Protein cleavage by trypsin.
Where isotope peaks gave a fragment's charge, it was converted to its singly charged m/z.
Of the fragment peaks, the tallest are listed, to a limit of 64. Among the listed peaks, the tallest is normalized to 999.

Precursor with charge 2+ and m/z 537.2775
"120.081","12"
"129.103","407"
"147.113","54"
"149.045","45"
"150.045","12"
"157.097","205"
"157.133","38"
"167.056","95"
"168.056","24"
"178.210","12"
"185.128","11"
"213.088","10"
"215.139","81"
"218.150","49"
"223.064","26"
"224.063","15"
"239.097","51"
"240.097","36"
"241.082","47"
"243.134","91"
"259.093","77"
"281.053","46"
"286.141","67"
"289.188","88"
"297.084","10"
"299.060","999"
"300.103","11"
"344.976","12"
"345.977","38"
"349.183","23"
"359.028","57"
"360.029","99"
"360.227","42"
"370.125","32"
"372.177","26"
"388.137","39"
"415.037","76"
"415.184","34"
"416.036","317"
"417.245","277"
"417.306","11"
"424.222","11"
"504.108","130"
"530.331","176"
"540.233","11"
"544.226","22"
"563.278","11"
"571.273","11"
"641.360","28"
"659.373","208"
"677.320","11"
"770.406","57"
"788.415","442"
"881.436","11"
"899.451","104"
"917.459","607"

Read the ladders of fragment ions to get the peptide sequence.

With m/z 537.2775 and charge 2+, the precursor has a neutral mass of 1072.540 Da.

With water plus a proton (19.018) as the starting point, the y ladder from the C-terminus reads:
y1 147.113: +128.095 = K
y2 218.150: +71.037 = A
y3 289.188: +71.038 = A
y4 360.227: +71.039 = A
y5 417.245: +57.018 = G
y6 530.331: +113.086 = L/I
y7 659.373: +129.042 = E
y8 788.415: +129.042 = E
y9 917.459: +129.044 = E
From the end of the y ladder to the whole peptide (MH+): 156.09 = a gap, perhaps R, or G + V

We read the b series from the N-terminus, starting from a proton (1.007):
b ion 157.097: +156.090 = a gap, perhaps R, or G + V
b ion 286.141: +129.044 = E
b ion 415.184: +129.043 = E
b ion 544.226: +129.042 = E

Partial sequence: [gap 156.090]EEELGAAAK. I and L are not distinguished.

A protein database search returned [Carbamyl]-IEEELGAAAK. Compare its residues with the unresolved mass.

156.090 Da is [Carbamyl]-I, whose residues add up to 156.090.
The peptide's calculated mass is 1072.540 Da.

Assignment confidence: 85%
Peak labels: 147.113 -> y1, 218.150 -> y2, 289.188 -> y3, 360.227 -> y4, 417.245 -> y5, 530.331 -> y6, 659.373 -> y7, 788.415 -> y8, 917.459 -> y9, 157.097 -> b1, 286.141 -> b2, 415.184 -> b3, 544.226 -> b4, 641.360 -> y7-H2O, 770.406 -> y8-H2O, 899.451 -> y9-H2O, 129.103 -> a1, 215.139 -> internal EL-CO, 241.082 -> internal EE-H2O, 243.134 -> internal EL, 259.093 -> internal EE, 370.125 -> internal EEE-H2O, 372.177 -> internal EEL, 388.137 -> internal EEE